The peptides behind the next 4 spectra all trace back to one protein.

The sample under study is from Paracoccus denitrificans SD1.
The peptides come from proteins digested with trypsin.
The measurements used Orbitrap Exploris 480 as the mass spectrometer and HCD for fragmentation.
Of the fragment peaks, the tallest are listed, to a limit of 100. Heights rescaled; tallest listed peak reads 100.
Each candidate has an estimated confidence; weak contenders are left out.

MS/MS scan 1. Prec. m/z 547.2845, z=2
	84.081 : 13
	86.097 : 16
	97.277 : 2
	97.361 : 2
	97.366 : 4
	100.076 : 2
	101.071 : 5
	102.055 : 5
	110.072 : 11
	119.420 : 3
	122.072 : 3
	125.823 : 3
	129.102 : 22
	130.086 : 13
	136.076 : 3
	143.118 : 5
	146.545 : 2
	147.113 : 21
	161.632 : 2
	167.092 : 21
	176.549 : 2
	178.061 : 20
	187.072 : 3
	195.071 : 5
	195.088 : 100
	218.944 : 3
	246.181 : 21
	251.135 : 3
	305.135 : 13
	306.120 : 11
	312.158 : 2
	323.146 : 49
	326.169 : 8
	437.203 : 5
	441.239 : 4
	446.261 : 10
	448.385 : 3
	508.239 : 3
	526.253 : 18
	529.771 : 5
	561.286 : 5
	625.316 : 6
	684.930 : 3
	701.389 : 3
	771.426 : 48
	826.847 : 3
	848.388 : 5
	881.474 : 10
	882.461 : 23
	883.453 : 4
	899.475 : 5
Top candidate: GHQPLDAEVK (99%)
Fragment annotation: imm. K-NH3 at 84.081; imm. L/I at 86.097; imm. Q at 101.071; imm. E at 102.055; imm. H at 110.072; y1-H2O at 129.102; y1-NH3 at 130.086; y1 at 147.113; a2 at 167.092; DA internal at 187.072; b2 at 195.088; y2 at 246.181; b3-H2O at 305.135; b3-NH3 at 306.120; b3 at 323.146; PLD internal at 326.169; y8-H2O 2+ at 441.239; y4 at 446.261; PLDAE internal at 526.253; y5 at 561.286; PLDAEV internal at 625.316; y7 at 771.426; b8 at 848.388; y8-H2O at 881.474; y8-NH3 at 882.461; y8 at 899.475

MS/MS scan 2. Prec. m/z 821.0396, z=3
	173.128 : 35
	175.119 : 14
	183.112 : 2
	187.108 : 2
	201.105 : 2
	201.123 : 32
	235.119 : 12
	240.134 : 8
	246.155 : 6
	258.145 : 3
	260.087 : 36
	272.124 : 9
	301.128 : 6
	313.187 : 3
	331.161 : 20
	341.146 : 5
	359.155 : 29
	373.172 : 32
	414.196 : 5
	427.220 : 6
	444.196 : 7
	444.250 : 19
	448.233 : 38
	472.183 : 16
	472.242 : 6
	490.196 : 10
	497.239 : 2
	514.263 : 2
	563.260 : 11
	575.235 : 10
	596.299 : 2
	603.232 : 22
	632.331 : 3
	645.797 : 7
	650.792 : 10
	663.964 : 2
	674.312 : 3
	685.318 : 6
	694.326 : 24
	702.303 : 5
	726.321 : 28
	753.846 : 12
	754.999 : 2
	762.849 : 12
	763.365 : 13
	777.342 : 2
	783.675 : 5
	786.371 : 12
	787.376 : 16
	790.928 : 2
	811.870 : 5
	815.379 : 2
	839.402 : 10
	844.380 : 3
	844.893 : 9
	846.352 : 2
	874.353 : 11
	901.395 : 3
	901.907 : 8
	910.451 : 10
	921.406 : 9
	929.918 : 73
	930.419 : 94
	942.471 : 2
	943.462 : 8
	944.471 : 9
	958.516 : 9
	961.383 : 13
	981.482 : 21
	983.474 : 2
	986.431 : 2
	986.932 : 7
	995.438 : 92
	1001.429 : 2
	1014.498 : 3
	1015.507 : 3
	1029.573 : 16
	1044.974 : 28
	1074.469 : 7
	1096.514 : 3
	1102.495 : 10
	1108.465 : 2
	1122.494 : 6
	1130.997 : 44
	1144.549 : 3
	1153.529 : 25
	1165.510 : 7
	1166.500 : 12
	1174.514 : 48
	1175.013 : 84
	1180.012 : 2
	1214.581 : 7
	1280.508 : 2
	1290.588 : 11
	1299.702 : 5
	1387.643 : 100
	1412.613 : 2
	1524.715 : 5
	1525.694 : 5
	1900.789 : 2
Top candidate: ISGDVMGNYHPHGDAAIYDAMAR (99%)
Fragment annotation: a2 at 173.128; y1 at 175.119; b2-H2O at 183.112; b2 at 201.123; HP internal at 235.119; b3-H2O at 240.134; y2 at 246.155; b3 at 258.145; SGD internal at 260.087; GDV internal at 272.124; YH internal at 301.128; SGDV internal at 359.155; b4 at 373.172; y4 at 448.233; b5 at 472.242; y5 at 563.260; y12 2+ at 645.797; y13-H2O 2+ at 685.318; y13 2+ at 694.326; y6 at 726.321; y14-H2O 2+ at 753.846; y14 2+ at 762.849; y7 at 839.402; y15 2+ at 844.380; y8 at 910.451; y17-NH3 2+ at 921.406; y17 2+ at 929.918; y17 2+ isotope at 930.419; y9 at 981.482; y18-H2O 2+ at 986.431; y18-NH3 2+ at 986.932; y18 2+ at 995.438; y19 2+ at 1044.974; b10 at 1074.469; y10 at 1096.514; y20 2+ at 1102.495; y21-NH3 2+ at 1122.494; y21 2+ at 1130.997; y11 at 1153.529; y22-H2O 2+ at 1165.510; y22 2+ at 1174.514; y22 2+ isotope at 1175.013; y12 at 1290.588; y13 at 1387.643; y14 at 1524.715

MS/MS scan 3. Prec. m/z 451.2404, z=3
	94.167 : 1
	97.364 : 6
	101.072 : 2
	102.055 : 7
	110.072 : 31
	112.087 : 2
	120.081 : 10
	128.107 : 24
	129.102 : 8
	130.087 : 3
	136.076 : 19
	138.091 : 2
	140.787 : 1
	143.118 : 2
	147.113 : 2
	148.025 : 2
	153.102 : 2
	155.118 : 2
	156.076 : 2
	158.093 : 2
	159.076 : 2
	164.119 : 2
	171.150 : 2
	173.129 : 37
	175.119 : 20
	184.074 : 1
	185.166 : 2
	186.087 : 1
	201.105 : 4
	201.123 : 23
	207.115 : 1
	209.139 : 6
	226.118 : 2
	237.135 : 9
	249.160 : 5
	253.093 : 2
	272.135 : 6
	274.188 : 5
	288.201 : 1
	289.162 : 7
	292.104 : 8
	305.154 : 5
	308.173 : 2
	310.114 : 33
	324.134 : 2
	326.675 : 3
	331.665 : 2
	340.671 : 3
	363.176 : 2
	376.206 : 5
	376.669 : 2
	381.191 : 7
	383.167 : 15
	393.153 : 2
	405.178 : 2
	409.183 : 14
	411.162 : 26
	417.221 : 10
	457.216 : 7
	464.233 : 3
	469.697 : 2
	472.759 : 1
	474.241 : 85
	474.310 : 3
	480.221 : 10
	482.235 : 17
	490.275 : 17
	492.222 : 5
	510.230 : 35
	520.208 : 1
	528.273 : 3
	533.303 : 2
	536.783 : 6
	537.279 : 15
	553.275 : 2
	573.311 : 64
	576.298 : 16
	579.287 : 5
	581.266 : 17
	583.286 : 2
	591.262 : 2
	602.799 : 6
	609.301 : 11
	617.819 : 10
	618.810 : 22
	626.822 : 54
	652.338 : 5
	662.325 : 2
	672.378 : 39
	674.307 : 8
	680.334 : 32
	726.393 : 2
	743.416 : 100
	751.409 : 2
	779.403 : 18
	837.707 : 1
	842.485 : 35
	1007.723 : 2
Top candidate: VTGDHVAVVGQNR (99%)
Fragment annotation: imm. Q at 101.072; imm. H at 110.072; imm. R-NH3 at 112.087; y1-NH3 at 158.093; TG internal at 159.076; a2 at 173.129; y1 at 175.119; GQ internal at 186.087; b2 at 201.123; HV-CO internal at 209.139; HV internal at 237.135; DH internal at 253.093; y2-NH3 at 272.135; y2 at 289.162; b6 2+ at 305.154; HVA internal at 308.173; GDH internal at 310.114; b7-H2O 2+ at 331.665; b7 2+ at 340.671; GDHV internal at 409.183; TGDH internal at 411.162; y3 at 417.221; y4-NH3 at 457.216; y4 at 474.241; a5 at 482.235; y9 2+ at 490.275; b5-H2O at 492.222; b5 at 510.230; y5 at 573.311; y11 2+ at 576.298; b6 at 609.301; y12-H2O 2+ at 617.819; y12 2+ at 626.822; a7 at 652.338; b7-H2O at 662.325; y6 at 672.378; b7 at 680.334; y7-NH3 at 726.393; y7 at 743.416; a8 at 751.409; b8 at 779.403; y8 at 842.485

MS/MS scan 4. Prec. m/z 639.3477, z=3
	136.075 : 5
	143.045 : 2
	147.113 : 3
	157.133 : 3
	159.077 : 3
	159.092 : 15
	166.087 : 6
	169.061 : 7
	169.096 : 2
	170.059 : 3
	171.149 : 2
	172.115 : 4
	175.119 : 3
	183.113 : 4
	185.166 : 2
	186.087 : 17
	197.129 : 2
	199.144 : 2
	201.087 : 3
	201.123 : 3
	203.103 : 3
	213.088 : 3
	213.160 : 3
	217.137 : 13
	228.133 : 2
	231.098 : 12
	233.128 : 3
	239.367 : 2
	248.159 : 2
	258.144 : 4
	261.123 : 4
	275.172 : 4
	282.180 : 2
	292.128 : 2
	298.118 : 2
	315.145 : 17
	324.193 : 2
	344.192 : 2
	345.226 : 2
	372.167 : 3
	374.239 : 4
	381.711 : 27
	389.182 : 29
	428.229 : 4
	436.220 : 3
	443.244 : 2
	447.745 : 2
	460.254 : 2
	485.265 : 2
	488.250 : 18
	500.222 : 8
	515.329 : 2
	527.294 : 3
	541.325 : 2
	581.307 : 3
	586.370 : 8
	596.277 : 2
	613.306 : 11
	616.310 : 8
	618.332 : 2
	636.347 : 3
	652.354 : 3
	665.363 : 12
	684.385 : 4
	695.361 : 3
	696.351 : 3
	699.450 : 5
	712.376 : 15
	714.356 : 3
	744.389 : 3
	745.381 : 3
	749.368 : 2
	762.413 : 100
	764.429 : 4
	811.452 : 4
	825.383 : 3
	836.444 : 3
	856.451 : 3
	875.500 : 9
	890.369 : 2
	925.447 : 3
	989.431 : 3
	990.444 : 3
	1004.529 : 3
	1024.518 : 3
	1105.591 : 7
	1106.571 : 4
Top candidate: GQWQIVVTEIPYQVQK (99%)
Fragment annotation: imm. Y at 136.075; y1 at 147.113; imm. W at 159.092; b2-NH3 at 169.061; VV-CO internal at 171.149; VT-H2O internal at 183.113; IV-CO internal at 185.166; b2 at 186.087; VV internal at 199.144; VT internal at 201.123; TE-CO internal at 203.103; TE-H2O internal at 213.088; IV internal at 213.160; QV internal at 228.133; TE internal at 231.098; PY-CO internal at 233.128; y2-NH3 at 258.144; PY internal at 261.123; y2 at 275.172; YQ internal at 292.128; QW internal at 315.145; b3 at 372.167; y3 at 374.239; y6 2+ at 381.711; PYQ internal at 389.182; WQI internal at 428.229; y4-NH3 at 485.265; PYQV internal at 488.250; b4 at 500.222; WQIV internal at 527.294; b5-NH3 at 596.277; b5 at 613.306; PYQVQ internal at 616.310; y11 2+ at 652.354; y5 at 665.363; a6 at 684.385; b6-NH3 at 695.361; b6 at 712.376; y6-NH3 at 745.381; y6 at 762.413; y13-NH3 2+ at 764.429; b7 at 811.452; y7 at 875.500; y8 at 1004.529; b9-NH3 at 1024.518; y9 at 1105.591

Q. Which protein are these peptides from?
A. DNA topoisomerase 4 subunit A (parC, A1B539).

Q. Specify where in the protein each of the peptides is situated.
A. ISGDVMGNYHPHGDAAIYDAMAR (81-103), GQWQIVVTEIPYQVQK (267-282), GHQPLDAEVK (537-546), VTGDHVAVVGQNR (654-666).

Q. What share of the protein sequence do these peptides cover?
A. The sequence coverage is 62 of 747 residues, equal to 8%.